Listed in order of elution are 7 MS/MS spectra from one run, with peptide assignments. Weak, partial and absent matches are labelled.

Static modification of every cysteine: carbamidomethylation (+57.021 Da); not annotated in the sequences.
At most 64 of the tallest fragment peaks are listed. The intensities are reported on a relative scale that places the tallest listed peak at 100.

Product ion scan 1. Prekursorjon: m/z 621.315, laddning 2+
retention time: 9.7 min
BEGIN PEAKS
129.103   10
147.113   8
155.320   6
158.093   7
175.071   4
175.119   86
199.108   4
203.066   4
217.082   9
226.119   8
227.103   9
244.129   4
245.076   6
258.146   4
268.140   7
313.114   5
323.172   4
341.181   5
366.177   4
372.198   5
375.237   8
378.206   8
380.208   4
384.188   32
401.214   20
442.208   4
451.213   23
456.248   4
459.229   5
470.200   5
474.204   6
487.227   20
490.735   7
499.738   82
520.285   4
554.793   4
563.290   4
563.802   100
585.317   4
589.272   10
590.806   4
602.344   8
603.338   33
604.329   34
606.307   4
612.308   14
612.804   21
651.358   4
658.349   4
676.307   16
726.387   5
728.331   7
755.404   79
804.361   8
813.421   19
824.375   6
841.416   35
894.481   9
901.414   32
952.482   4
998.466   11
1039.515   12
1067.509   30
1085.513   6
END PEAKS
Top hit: no confident match

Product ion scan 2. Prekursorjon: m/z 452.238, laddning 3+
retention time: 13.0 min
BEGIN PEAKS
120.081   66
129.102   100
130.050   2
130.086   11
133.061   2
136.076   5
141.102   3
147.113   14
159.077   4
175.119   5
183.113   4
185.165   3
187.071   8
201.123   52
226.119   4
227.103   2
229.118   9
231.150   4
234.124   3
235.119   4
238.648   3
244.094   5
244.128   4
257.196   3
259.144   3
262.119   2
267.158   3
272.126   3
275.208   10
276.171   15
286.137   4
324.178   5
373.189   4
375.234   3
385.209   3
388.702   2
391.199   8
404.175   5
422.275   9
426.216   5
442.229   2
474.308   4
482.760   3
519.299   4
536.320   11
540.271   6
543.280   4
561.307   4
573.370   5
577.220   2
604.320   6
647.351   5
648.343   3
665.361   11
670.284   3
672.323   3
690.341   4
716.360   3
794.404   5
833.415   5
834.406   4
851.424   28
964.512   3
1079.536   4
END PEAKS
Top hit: KYTFVVPEDTR
Confidence in the match: 35%
Lower-ranked matches: none close
Fragment ions: 120.081 F immonium | 136.076 Y immonium | 175.119 y1+ | 259.144 y2-NH3+ | 276.171 y2+ | 373.189 y3-H2O+ | 391.199 y3+ | 482.760 b8++ | 540.271 b4+ | 716.360 y6+ | 964.512 b8+ | 1079.536 b9+

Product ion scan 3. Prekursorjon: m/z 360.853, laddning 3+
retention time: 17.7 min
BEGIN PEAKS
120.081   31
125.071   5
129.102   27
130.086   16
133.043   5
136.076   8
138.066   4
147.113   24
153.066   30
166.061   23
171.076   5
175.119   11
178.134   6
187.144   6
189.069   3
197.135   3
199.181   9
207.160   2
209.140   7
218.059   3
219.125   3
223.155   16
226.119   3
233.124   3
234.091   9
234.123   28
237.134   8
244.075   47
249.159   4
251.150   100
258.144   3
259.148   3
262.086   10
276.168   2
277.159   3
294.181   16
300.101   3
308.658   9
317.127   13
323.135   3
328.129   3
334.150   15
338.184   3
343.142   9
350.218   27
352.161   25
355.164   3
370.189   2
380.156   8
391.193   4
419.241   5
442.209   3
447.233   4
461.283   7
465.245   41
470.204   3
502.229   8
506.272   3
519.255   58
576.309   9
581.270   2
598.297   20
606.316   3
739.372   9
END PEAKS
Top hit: LHVDPE(-h2o)NFK
Confidence in the match: 90%
Lower-ranked matches: none close
Fragment ions: 120.081 F immonium | 129.102 y1-H2O+ | 130.086 y1-NH3+ | 147.113 y1+ | 209.140 int HV-CO | 223.155 a2+ | 233.124 b4++ | 237.134 int HV | 251.150 b2+ | 276.168 y2-H2O+ | 294.181 y2+ | 308.658 y5++ | 323.135 int PE(-h2o)N | 350.218 b3+ | 352.161 int HVD | 391.193 y3-NH3+ | 447.233 b4-H2O+ | 465.245 b4+ | 470.204 int PE(-h2o)NF | 502.229 y4-NH3+ | 519.255 y4+ | 598.297 y5-H2O+

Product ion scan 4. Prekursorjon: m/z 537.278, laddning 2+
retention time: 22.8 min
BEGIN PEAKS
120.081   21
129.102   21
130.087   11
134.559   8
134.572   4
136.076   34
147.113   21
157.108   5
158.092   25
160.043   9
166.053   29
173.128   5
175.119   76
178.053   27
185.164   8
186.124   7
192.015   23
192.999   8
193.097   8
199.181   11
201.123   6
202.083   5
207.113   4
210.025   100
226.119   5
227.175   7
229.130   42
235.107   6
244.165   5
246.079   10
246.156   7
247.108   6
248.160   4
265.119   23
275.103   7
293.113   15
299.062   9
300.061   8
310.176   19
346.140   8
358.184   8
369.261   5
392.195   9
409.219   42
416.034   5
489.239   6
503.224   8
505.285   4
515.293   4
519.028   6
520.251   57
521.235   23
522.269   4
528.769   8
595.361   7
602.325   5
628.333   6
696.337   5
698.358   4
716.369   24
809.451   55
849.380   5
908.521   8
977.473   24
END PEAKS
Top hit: SNRPSGVSNR
Confidence in the match: 55%
Lower-ranked matches: none close
Fragment ions: 157.108 y1-H2O+ | 158.092 y1-NH3+ | 175.119 y1+ | 202.083 b2+ | 358.184 b3+ | 698.358 b7+ | 716.369 y7+

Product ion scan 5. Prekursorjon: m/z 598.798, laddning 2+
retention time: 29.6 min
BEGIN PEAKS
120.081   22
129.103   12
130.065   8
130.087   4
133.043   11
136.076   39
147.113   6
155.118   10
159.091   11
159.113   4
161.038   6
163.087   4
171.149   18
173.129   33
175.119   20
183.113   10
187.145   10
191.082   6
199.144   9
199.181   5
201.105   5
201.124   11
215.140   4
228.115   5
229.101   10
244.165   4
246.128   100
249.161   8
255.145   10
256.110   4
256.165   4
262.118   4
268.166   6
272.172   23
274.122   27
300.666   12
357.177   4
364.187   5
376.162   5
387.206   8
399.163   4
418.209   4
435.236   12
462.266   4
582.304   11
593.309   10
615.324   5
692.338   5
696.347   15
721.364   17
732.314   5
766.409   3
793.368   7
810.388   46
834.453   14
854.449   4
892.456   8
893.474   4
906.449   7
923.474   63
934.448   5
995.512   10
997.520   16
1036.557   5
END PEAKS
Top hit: CLLNNFYPR
Confidence in the match: 99%
Lower-ranked matches: none close
Fragment ions: 120.081 F immonium | 133.043 a1+ | 136.076 Y immonium | 175.119 y1+ | 246.128 a2+ | 255.145 y2-NH3+ | 256.110 b2-H2O+ | 262.118 int NF | 272.172 y2+ | 274.122 b2+ | 376.162 int NNF | 387.206 b3+ | 418.209 y3-NH3+ | 435.236 y3+ | 582.304 y4+ | 696.347 y5+ | 793.368 y6-NH3+ | 810.388 y6+ | 906.449 y7-NH3+ | 923.474 y7+ | 1036.557 y8+

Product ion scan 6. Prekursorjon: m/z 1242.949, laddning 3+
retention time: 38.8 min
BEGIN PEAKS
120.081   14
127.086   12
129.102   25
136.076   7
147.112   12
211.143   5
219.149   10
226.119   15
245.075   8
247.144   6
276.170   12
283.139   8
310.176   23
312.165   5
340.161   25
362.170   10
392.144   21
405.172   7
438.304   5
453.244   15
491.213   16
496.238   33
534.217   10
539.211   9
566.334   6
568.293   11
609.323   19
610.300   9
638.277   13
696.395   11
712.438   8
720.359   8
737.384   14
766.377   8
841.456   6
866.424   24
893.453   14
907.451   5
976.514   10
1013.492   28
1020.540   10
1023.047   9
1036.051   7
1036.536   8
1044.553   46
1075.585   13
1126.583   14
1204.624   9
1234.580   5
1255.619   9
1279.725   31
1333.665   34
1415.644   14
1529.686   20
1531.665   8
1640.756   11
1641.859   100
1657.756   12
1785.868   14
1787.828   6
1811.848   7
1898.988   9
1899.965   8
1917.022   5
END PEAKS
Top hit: unassigned

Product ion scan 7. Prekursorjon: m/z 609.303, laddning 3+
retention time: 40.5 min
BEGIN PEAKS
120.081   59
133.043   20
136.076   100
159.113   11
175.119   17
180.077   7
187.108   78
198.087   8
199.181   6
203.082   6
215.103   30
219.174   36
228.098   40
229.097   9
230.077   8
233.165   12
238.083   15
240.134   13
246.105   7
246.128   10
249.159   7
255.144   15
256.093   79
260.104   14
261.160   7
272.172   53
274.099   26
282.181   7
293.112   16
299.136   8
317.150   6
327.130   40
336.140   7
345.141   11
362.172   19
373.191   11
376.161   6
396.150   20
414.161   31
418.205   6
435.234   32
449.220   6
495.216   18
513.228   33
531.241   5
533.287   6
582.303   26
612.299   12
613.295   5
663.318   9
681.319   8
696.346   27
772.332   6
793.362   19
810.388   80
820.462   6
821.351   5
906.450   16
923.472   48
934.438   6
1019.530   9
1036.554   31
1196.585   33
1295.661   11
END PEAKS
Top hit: (fo)-SGTASVVCLLNNFYPR
Confidence in the match: 50%
Lower-ranked matches: S(fo)GTASVVCLLNNFYPR 20%; SGT(fo)ASVVCLLNNFYPR 15%
The site of the modification is ambiguous.
Fragment ions (best match): 120.081 F immonium | 133.043 C(cam) immonium | 136.076 Y immonium | 159.113 int SV-CO | 175.119 y1+ | 187.108 int SV | 255.144 y2-NH3+ | 256.093 b3-H2O+ | 260.104 int VC | 272.172 y2+ | 327.130 b4-H2O+ | 345.141 b4+ | 373.191 int VCL | 376.161 int NNF | 414.161 b5-H2O+ | 418.205 y3-NH3+ | 435.234 y3+ | 513.228 b6-H2O+ | 531.241 b6+ | 582.303 y4+ | 612.299 b7-H2O+ | 696.346 y5+ | 772.332 b8-H2O+ | 793.362 y6-NH3+ | 810.388 y6+ | 906.450 y7-NH3+ | 923.472 y7+ | 1019.530 y8-NH3+ | 1036.554 y8+ | 1196.585 y9+ | 1295.661 y10+

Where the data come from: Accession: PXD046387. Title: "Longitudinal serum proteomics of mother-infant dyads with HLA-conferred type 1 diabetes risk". organism=Homo sapiens. Recorded for this sample: material: cord blood serum; clinical group: HLA-conferred type 1 diabetes risk; time: birth. Protease for the digest: trypsin. MS instrument: Q Exactive HF | fragmentation: HCD.